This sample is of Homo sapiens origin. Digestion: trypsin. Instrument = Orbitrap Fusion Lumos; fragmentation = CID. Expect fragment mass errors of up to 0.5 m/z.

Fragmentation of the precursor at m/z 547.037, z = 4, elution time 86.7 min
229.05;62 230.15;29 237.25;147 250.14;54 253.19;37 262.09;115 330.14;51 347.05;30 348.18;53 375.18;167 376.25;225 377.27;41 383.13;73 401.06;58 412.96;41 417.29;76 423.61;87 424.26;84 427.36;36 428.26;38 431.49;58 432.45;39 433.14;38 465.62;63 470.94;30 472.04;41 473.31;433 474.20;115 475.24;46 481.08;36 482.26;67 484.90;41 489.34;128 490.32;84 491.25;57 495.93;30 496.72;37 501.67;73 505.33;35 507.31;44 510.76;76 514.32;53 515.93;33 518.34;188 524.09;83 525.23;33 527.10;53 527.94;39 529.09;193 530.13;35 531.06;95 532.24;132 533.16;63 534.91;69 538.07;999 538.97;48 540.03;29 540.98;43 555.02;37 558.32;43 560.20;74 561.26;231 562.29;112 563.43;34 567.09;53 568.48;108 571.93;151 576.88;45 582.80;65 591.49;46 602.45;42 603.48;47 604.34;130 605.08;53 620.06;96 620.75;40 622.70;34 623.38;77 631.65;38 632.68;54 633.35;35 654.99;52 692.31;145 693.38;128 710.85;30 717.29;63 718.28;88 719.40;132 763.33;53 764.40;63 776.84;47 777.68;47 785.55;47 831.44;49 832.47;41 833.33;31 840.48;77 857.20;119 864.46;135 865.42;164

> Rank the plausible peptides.
1. VQAHAAAALINFTEDC(+57.02)PK(+229.16), 0.99

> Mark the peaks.
376.25	y1
473.31	y2
237.25	y2++
633.35	y3
507.31	b5
531.06	b11++
604.34	b12++
719.40	b14++
857.20	b16++
489.34	b5-H2O
561.26	b6-NH3
377.27	y1 13C
474.20	y2 13C
562.29	b6-NH3 13C

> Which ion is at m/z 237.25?
The ion y2++ gives the peak at m/z 237.25; it corresponds to the last 2 residues (PK), charge 2+.

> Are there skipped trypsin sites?
Count: 0.

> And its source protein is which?
Importin-5 (IPO5, O00410), residues 458 to 475.

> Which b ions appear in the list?
b5, b11, b12, b14 and b16.